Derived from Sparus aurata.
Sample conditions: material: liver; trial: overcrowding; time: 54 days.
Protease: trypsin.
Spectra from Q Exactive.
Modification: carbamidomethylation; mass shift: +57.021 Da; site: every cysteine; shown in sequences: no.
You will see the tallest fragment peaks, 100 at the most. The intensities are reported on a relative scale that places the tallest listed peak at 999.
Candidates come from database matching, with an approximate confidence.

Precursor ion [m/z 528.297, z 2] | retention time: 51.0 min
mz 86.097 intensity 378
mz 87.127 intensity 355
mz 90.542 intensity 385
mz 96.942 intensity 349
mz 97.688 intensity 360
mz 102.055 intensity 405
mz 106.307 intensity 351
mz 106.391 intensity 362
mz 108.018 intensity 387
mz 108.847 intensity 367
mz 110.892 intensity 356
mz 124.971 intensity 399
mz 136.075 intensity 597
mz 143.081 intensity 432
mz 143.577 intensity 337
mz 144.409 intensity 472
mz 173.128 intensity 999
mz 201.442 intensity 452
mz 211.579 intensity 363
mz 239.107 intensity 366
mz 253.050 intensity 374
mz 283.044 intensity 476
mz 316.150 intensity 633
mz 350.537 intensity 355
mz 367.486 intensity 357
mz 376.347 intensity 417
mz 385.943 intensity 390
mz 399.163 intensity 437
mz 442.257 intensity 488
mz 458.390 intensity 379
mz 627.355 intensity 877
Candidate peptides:
1) TVDLPIQNR - highly likely, 90%
PTMs: none; Elemental formula: C45H78N14O15; Monoisotopic mass: 1054.5771 Da; Bonds covered: 2 of 8; Protein's organism: Sparus aurata
Assignments:
- 173.128: a2
- 627.355: y5
- 316.150: b3
- 86.097: Imm-L/I